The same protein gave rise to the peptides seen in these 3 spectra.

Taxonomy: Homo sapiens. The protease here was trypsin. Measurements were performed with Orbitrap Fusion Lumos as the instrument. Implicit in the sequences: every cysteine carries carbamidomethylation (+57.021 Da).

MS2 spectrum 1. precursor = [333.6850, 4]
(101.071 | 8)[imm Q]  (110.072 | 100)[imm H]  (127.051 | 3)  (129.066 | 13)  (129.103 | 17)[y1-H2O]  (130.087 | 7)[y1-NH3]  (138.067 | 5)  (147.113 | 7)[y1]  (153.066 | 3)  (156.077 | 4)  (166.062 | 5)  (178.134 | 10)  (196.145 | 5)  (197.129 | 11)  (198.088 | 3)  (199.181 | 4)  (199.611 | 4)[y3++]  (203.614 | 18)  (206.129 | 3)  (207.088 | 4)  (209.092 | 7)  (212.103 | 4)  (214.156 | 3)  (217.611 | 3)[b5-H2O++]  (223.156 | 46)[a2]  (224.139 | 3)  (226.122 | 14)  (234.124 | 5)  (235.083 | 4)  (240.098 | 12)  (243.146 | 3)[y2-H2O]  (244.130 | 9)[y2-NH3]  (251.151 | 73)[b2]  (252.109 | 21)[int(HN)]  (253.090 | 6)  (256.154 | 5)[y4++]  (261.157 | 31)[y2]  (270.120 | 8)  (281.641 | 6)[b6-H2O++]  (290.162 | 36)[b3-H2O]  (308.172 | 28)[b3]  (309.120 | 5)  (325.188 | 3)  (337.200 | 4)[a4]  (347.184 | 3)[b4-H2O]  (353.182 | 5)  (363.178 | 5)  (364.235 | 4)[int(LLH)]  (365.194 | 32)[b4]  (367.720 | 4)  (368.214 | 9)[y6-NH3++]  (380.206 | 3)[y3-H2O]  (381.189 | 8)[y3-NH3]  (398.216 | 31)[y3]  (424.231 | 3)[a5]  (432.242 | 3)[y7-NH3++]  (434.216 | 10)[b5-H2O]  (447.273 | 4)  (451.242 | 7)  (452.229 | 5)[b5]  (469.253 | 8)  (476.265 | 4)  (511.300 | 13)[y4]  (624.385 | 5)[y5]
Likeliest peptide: HLGGSQQLLHNK, secure, 99%

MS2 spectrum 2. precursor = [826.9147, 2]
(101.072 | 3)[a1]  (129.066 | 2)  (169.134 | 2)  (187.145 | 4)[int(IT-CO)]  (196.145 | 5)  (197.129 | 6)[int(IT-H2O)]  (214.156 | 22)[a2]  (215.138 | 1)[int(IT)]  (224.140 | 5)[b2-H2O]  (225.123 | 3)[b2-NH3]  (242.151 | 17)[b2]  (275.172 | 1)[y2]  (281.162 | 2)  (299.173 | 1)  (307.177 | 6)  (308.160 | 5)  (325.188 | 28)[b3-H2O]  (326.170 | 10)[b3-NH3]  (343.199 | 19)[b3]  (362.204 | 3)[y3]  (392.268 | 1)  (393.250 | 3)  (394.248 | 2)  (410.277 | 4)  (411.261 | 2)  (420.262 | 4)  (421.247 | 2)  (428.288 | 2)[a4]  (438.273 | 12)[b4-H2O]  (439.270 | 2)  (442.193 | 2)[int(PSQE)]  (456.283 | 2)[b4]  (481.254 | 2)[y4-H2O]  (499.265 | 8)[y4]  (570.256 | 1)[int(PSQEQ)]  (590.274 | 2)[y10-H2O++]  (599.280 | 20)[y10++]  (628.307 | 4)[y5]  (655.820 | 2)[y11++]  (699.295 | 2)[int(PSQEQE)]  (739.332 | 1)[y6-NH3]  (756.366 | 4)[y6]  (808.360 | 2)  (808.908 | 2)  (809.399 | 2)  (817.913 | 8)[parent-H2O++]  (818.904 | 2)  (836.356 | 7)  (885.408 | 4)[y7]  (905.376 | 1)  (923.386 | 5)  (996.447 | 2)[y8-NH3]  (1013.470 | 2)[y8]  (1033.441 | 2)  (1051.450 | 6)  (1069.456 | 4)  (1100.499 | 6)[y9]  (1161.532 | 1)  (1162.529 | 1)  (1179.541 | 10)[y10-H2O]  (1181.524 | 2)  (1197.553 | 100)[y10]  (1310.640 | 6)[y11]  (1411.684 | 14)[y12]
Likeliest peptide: QITIPSQEQEHSQK, secure, 99%

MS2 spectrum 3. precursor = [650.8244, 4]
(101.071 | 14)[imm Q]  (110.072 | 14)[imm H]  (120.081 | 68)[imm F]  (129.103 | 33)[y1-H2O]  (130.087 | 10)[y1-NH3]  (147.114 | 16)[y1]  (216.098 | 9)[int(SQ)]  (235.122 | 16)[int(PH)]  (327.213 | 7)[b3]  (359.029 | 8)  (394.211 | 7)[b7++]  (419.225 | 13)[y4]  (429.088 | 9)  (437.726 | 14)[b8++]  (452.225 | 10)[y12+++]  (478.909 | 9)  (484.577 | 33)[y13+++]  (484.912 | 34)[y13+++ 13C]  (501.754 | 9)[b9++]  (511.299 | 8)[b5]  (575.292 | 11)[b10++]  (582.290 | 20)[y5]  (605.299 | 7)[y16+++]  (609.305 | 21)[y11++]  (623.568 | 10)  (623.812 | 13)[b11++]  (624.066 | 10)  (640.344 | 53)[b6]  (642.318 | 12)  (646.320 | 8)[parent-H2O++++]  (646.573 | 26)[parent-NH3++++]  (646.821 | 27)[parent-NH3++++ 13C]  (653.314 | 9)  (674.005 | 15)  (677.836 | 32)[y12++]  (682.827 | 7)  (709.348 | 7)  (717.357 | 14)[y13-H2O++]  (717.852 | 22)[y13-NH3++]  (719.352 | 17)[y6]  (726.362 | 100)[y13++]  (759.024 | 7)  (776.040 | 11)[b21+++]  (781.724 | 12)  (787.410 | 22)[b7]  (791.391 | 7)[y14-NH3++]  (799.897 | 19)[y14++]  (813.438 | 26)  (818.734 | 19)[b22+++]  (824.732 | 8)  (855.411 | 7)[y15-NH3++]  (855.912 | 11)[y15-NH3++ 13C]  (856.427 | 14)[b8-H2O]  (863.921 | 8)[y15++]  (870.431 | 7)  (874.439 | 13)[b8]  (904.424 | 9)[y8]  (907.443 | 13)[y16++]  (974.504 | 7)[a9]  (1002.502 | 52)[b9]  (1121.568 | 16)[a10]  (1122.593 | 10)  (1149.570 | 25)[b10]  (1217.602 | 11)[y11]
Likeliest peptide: GRLPSEFSQFPHGQKGQHYSGQK, secure, 99%

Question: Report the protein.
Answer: Semenogelin-1 (SEMG1, P04279).

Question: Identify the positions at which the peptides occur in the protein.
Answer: GRLPSEFSQFPHGQKGQHYSGQK (30-52), HLGGSQQLLHNK (99-110), QITIPSQEQEHSQK (329-342).

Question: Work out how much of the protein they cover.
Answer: Coverage by residue: 49 of 462 (11%).